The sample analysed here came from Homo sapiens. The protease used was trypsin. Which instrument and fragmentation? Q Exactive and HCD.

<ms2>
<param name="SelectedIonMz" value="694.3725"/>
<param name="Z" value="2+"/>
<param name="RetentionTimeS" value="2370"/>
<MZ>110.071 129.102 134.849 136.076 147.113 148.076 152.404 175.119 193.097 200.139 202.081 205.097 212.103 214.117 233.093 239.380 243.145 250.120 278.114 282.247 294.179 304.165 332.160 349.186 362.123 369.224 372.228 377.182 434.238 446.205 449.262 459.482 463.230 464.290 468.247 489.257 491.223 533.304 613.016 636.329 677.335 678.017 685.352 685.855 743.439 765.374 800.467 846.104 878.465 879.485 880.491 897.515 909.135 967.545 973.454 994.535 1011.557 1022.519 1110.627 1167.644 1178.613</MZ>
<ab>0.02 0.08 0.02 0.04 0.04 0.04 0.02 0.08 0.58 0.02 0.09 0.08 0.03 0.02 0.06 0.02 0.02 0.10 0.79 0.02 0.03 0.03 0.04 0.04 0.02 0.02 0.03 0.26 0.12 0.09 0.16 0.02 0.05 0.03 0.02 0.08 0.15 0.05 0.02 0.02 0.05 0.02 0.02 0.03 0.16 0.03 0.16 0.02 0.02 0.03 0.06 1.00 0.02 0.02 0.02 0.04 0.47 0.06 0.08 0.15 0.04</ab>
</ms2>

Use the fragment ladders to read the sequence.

Precursor record: m/z 694.3725 | charge 2+ | neutral mass 1386.730 Da.

y ladder, read from the C-terminal end, beginning with water plus a proton (19.018):
y1 175.119: +156.101 = R
y? 434.238: +259.119 = a gap that fits C(+57.02) + V, or K + M, or M + Q (order open)
y? 533.304: +99.066 = V
y? 743.439: +210.135 = a gap that fits L/I + P (order open)
y? 800.467: +57.028 = G
y? 897.515: +97.048 = P
y? 1011.557: +114.042 = N
y? 1110.627: +99.070 = V
y? 1167.644: +57.017 = G
The whole peptide (MH+) lies 220.09 above the last y ion, matching Y with the terminal +57.02

b ladder (N-terminus first), start = proton (1.007):
b2 278.114: +277.107 = a gap that fits N + Y (order open)
b3 377.182: +99.068 = V
b4 491.223: +114.041 = N

That gives (cam)-YGVNPG<210.135>V<259.119>R; these steps do not settle the rest.

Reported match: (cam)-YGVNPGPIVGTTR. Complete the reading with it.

Gap 210.135 -> PI (210.137)
Gap 259.119 -> GTT (259.117)
Peptide mass: 1386.726 Da (calculated).

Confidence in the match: 90%
Peak labels: 175.119 is y1, 434.238 is y4, 533.304 is y5, 743.439 is y7, 372.228 is y7(2+), 800.467 is y8, 897.515 is y9, 449.262 is y9(2+), 1011.557 is y10, 1110.627 is y11, 1167.644 is y12, 278.114 is b2, 377.182 is b3, 491.223 is b4, 880.491 is y9-NH3, 994.535 is y10-NH3, 193.097 is a1, 250.120 is a2, 349.186 is a3, 463.230 is a4, 685.855 is precursor-NH3(2+), 212.103 is internal-NP, 214.117 is internal-VN, 464.290 is internal-PGPIV, 136.076 is imm(Y)